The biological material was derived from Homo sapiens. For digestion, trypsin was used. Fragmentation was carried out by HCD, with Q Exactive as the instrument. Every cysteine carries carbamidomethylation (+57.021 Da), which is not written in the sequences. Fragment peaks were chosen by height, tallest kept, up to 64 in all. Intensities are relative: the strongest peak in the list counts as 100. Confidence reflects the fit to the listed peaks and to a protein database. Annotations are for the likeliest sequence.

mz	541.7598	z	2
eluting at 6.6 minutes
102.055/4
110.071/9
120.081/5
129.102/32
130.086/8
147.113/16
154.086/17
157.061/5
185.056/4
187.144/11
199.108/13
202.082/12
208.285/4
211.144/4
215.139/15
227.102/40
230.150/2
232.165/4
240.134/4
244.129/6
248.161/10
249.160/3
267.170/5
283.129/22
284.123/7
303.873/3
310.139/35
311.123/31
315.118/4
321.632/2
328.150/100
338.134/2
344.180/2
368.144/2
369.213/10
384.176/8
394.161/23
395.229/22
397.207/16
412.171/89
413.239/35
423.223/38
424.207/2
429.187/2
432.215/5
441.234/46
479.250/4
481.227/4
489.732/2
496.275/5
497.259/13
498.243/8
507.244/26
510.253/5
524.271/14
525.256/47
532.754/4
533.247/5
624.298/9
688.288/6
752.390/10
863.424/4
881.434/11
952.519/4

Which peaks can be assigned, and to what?
  147.113 y1 +K
  248.161 y2 +T
  395.229 y3 +F
  510.253 y4 +D
  624.298 y5 +N
  752.390 y6 +K
  881.434 y7 +E
  498.243 y8^2+ +N
  202.082 b2 +SN
  688.288 b6
  129.102 y1-18
  130.086 y1-17
  230.150 y2-18
  863.424 y7-18
  432.215 y7-18^2+
  489.732 y8-17^2+
  185.056 b2-17
  532.754 precursor-18^2+
  533.247 precursor-17^2+
  102.055 immonium E
  120.081 immonium F

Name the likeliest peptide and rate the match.
SNEKNDFTK
Estimated probability: 0.99

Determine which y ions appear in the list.
y1, y2, y3, y4, y5, y6, y7 and y8.

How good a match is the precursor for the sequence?
Expected m/z 541.7593; deviation +1.0 ppm.

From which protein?
Serine beta-lactamase-like protein LACTB, mitochondrial (LACTB, P83111), residues 256 to 264.